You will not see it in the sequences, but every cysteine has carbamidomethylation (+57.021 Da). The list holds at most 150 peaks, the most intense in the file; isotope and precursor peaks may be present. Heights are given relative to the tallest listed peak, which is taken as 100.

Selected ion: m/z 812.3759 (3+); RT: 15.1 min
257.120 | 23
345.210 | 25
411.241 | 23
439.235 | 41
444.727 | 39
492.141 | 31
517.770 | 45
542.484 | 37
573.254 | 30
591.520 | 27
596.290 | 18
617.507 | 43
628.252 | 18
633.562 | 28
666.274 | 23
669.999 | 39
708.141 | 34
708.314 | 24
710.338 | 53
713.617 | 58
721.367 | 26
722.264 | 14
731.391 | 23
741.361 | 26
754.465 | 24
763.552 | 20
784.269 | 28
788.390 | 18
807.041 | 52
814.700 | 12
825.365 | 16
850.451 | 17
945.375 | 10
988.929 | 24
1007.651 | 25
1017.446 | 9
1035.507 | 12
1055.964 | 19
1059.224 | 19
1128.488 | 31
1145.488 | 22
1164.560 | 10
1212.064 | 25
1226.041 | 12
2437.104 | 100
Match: RPGQPGQQGQQQEDDGDTPATPK
Confidence in the match: 0.90
Modified residues: none
Elemental formula: C98H155N33O40
Theoretical neutral mass: 2434.1109 Da
From protein: DegP/HtrA-family serine protease (CCNA_02846, A0A0H3CA51)
Observed mass: 2434.106 Da
Order not fixed by the main ion series: R1-Q4, P5-Q7, Q8-Q10, G16-A20, T21-K23
Peak assignments: y3 (345.210); y11 (1145.488); y11++ (573.254); b4 (439.235); b7 (721.367); b10++ (517.770); b13++ (710.338); b15++ (825.365); y11-NH3 (1128.488); b9-H2O++ (444.727)

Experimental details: organism=Caulobacter vibrioides NA1000. Sample conditions: strain: NA1000; medium: PYE. The protease used was trypsin. Data were collected on timsTOF Pro.